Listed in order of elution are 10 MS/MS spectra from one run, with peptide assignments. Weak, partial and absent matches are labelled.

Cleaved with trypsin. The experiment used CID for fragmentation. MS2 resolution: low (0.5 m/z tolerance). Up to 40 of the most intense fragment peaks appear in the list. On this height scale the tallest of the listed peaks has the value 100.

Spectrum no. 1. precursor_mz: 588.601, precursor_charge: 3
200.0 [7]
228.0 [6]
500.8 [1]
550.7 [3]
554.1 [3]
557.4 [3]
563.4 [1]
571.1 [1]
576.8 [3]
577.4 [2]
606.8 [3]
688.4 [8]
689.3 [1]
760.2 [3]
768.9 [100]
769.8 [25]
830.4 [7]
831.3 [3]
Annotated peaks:
768.9,y13++
550.7,y14+++ +I
228.0,b2+ +NI
688.4,y6-H2O+
200.0,a2+
689.3,y6-H2O+ M+1
Suggested sequence: NIC(cam)YVITHGDAKDQ(deam)E [35%]; N(deam)IC(cam)YVITHGDAKDQE [25%]; other [40%]
Neutral mass: 1762.781 Da

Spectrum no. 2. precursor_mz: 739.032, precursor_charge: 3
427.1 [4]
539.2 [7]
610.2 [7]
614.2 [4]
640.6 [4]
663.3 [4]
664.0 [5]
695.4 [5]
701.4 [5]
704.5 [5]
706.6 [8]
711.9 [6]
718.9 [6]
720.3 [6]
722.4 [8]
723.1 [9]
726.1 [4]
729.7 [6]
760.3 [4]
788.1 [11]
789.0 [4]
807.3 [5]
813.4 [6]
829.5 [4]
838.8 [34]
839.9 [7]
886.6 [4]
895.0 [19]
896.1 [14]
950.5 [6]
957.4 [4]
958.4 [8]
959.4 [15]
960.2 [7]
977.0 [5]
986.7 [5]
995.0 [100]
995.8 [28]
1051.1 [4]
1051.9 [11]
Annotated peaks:
720.3,y6+
807.3,y7+ +S
788.1,y14++
838.8,y15++ +T
895.0,y16++ +I
959.4,y17++ +Q
995.0,y18++ +A
1051.1,y19++ +L
539.2,b5+
704.5,b13++
Suggested sequence: ILAQITGTEHLTESENDNTK via the M+1 peak [70%]; ILAQ(deam)ITGTEHLTESENDNTK [10%]; other [20%]
Neutral mass: 2214.074 Da (M+1 peak)

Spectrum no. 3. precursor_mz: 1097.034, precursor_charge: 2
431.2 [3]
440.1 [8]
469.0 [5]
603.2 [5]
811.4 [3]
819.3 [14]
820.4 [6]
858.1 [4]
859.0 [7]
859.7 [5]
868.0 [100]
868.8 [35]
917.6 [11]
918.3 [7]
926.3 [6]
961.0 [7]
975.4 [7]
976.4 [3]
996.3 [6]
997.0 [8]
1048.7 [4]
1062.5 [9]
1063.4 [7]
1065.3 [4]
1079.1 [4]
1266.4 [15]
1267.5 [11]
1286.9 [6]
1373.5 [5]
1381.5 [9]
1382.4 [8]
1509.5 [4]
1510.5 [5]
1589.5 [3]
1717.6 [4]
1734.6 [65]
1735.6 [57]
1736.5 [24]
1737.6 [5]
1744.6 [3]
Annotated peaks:
431.2,y4+
603.2,y6+ +TA
819.3,y8+ +SE
918.3,y9+ +V
975.4,y10+ +G
1062.5,y11+ +S
1266.4,y13+ +GF
1381.5,y14+ +N(deam)
1509.5,y15+ +Q
1734.6,y17+ +PQ
868.0,y17++
917.6,y18++ +V
961.0,y19++ +S
996.3,y20++ +A
811.4,b8+
926.3,b9+ +N(deam)
1373.5,b14+
1589.5,b16+ +SE
1717.6,y17-NH3+
440.1,b5-H2O+
1744.6,b18-NH3+
820.4,y8+ M+1
976.4,y10+ M+1
1063.4,y11+ M+1
1267.5,y13+ M+1
1382.4,y14+ M+1
1510.5,y15+ M+1
1735.6,y17+ M+1
Suggested sequence: SLASVPQQN(deam)GFSGVSETAGAQR via the M+1 peak [90%]
Modified residues: deamidation on N9
Matched intensity: 78%
Bonds covered: 13 of 21
Neutral mass: 2192.053 Da (M+1 peak)

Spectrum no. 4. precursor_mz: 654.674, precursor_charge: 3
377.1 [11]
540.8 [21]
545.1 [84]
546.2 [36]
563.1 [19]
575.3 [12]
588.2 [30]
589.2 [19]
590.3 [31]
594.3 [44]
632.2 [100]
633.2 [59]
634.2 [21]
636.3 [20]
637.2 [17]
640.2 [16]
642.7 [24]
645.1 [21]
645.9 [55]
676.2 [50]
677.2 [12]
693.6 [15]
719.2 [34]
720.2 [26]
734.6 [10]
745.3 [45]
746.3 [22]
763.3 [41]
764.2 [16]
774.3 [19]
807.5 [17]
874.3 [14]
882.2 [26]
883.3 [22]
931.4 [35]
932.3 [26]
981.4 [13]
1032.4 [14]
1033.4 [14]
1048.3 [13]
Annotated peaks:
575.3,y5+
874.3,y8+ +VQ(deam)A
636.3,y12++
693.6,y13++ +D
377.1,b3+ +FTQ
545.1,b10++
594.3,b11++ +V
Suggested sequence: FTQVTDSPVLVQ(deam)AQVNSK [35%]; FTQ(deam)VTDSPVLVQAQVNSK [10%]; FTQVTDSPVLVQAQVNSK via the M+1 peak [5%]; other [50%]
Neutral mass: 1961.000 Da

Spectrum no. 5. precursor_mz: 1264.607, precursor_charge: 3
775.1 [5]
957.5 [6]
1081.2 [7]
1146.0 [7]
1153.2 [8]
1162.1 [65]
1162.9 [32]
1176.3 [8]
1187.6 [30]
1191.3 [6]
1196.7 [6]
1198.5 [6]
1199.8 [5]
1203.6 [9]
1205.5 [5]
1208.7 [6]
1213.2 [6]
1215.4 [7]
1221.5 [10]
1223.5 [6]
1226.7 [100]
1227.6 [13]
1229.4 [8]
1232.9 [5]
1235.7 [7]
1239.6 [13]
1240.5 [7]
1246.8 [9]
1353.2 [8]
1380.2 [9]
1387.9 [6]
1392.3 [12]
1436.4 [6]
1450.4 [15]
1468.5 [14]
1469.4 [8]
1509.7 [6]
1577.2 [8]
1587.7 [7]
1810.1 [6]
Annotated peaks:
1587.7,y15+
1162.1,y22++
1187.6,y33+++
1239.6,b11+
1468.5,b13+ +TQ
1153.2,y22-H2O++
1450.4,b13-H2O+
1221.5,b11-H2O+ or y34+++
1240.5,b11+ M+1
1469.4,b13+ M+1
Suggested sequence: ETPSC(cam)PKPVQDTQPPESPVENSEQLLQTNSGAVAR via the M+1 peak [30%]; ETPSC(cam)PKPVQDTQPPESPVENSEQLLQ(deam)TNSGAVAR [5%]; ETPSC(cam)PKPVQDTQPPESPVENSEQ(deam)LLQTNSGAVAR [5%]; ETPSC(cam)PKPVQDTQPPESPVEN(deam)SEQLLQTNSGAVAR [5%]; other [55%]
Neutral mass: 3790.799 Da (M+1 peak)

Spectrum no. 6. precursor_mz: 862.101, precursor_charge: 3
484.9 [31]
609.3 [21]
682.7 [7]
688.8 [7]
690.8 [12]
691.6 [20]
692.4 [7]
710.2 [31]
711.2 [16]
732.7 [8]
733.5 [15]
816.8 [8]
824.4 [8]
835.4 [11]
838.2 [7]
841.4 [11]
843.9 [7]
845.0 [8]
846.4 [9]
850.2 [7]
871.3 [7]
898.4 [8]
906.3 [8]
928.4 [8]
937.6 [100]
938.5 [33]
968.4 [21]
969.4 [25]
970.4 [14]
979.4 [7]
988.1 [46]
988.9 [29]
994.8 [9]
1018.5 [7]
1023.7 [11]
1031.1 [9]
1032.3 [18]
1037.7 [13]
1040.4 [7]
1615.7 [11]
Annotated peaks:
871.3,y8+
968.4,y9+ +P
484.9,y9++
732.7,y14++
937.6,y18++
988.1,y19++ +T
1037.7,y20++ +V
609.3,b6+
710.2,b7+ +T
1615.7,b16+
928.4,y18-H2O++
711.2,b7+ M+1
Suggested sequence: DSPPLVTPPQSPPSSQPPAMTQAPR via the M+1 peak [90%]
Modified residues: none
Matched intensity: 49%
Bonds covered: 6 of 24
Neutral mass: 2583.281 Da (M+1 peak)

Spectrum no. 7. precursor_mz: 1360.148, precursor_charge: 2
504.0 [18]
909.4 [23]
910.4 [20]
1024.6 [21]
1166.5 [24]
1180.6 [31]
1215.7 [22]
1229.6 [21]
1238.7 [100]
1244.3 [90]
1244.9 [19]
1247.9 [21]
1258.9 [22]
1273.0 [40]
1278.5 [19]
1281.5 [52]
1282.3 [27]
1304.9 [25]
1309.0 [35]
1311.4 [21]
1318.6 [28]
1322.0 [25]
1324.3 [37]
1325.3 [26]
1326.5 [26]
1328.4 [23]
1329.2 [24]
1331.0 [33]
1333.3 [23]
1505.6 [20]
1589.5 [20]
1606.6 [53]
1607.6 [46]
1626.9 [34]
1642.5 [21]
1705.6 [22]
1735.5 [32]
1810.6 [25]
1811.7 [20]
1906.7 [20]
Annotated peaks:
504.0,y4+
909.4,y8+
1024.6,y9+ +D
1180.6,y11+ +GV
1281.5,y12+ +T
1244.3,y23++
1810.6,b17+
1505.6,y14-NH3+
1906.7,b18-H2O+
1282.3,y12+ M+1
1811.7,b17+ M+1
Suggested sequence: MTPSGYTLDQCIQTGVDNPGHPFIK [90%]
Modified residues: none
Matched intensity: 29%
Bonds covered: 6 of 24
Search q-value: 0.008
Neutral mass: 2718.281 Da

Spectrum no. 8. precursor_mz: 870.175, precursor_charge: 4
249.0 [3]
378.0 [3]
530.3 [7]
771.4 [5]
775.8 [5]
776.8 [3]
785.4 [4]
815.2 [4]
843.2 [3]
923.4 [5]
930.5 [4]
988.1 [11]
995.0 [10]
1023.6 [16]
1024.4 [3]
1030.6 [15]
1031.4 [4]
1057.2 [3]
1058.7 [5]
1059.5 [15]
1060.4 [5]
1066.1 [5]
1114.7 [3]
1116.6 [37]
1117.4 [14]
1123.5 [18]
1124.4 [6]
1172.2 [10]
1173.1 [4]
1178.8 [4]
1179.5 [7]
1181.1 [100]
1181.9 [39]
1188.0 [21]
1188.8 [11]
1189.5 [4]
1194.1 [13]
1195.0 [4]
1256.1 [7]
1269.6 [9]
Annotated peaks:
771.4,y7+
1123.5,y21++
1023.6,y29-H2O+++
1116.6,y31+++ or b10-H2O+
Suggested sequence: MFIIDKVDGDVCSLNEFSITGSTYAPEGEVLK [60%]; other [40%]
Neutral mass: 3476.671 Da

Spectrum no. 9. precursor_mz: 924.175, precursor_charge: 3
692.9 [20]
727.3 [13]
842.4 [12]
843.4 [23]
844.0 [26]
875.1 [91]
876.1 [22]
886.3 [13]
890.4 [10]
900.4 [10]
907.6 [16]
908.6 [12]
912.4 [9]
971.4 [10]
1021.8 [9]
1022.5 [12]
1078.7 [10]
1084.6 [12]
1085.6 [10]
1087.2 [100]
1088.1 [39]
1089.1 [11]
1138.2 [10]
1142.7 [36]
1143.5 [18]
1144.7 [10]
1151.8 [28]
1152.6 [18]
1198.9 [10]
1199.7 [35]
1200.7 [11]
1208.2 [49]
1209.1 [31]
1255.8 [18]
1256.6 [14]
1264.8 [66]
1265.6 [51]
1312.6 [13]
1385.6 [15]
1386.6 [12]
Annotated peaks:
727.3,y6+
842.4,y7+ +D
971.4,y8+ +E
1199.7,y10+ +DL
907.6,y15++
1087.2,y18++ +PFD
1151.8,y19++ +E
1208.2,y20++ +L
1264.8,y21++ +L
886.3,y22+++ +Q
1385.6,b11+
900.4,b15++
1021.8,b17++ +ED
1142.7,b19++ +LQ
1312.6,b22++ +ILI
875.1,b22+++
692.9,y12++ or y17+++
843.4,y14++ or b14++
1084.6,y9+ or b9+
1198.9,b20++ or y20-H2O++
1255.8,b21++ or y21-H2O++
1200.7,y10+ M+1
1386.6,b11+ M+1
Suggested sequence: LQLLEPFDKWDGKDLEDLQILIK via the M+1 peak [85%]; other [15%]
Modified residues: none
Matched intensity: 67%
Bonds covered: 13 of 22
Neutral mass: 2769.503 Da (M+1 peak)

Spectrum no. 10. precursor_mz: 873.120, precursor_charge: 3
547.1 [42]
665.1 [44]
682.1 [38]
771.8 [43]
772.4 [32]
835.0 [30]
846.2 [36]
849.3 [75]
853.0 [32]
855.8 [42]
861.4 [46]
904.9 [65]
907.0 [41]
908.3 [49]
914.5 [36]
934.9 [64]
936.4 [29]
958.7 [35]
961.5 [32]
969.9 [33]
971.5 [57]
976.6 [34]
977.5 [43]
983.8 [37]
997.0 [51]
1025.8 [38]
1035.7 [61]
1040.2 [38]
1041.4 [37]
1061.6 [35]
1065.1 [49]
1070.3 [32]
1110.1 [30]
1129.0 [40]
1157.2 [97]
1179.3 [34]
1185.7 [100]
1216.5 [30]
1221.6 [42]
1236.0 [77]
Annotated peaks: -
Suggested sequence: no reliable match
Neutral mass: 2616.338 Da